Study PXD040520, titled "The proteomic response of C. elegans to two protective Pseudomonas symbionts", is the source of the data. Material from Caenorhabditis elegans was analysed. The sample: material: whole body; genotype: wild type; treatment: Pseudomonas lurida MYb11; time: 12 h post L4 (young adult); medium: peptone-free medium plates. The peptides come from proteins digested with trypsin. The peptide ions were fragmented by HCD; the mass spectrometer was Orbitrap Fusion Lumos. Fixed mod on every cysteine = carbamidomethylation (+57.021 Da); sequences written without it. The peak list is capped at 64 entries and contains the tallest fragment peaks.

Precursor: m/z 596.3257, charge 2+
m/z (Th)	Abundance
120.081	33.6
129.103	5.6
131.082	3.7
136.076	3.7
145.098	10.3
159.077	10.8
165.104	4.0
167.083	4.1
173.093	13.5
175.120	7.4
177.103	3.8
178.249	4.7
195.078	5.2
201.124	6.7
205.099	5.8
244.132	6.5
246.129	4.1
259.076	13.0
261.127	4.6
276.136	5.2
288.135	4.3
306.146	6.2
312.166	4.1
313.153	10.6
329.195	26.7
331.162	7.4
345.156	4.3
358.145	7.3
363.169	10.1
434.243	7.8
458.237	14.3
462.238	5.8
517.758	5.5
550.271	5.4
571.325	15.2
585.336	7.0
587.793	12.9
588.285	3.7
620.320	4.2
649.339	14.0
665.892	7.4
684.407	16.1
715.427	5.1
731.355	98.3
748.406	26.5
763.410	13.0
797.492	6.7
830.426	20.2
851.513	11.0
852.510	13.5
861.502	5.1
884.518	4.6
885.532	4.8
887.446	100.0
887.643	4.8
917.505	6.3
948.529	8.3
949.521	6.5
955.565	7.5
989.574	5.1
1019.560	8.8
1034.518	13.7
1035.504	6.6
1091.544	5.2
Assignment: TAASIVVDM(+15.99)IR
How sure: 99%
Next best: nothing close
Modified residues: oxidation on M9
Monoisotopic mass: 1190.6329 Da
Mass error: +3.3 ppm
From protein: RuvB-like 1 (ruvb-1, O17607)
Protein positions: 66-76
Neutral mass: 1190.637 Da
Fragment matches: 145.098 -> a2 | 173.093 -> b2 | 175.120 -> y1 | 244.132 -> b3 | 313.153 -> b4-H2O | 331.162 -> b4 | 550.271 -> y4 | 585.336 -> y5-CH4SO | 649.339 -> y5 | 684.407 -> y6-CH4SO | 748.406 -> y6 | 797.492 -> y7-CH4SO | 861.502 -> y7 | 948.529 -> y8 | 955.565 -> y9-CH4SO | 1019.560 -> y9
Probable co-eluting peptide: TGFGVCIEGPR, charge 2, m/z 596.79; its peaks: 159.077 -> b2 | 306.146 -> b3 | 329.195 -> y3 | 363.169 -> b4 | 458.237 -> y4 | 462.238 -> b5 | 571.325 -> y5 | 731.355 -> y6 | 830.426 -> y7 | 887.446 -> y8 | 1034.518 -> y9 | 1091.544 -> y10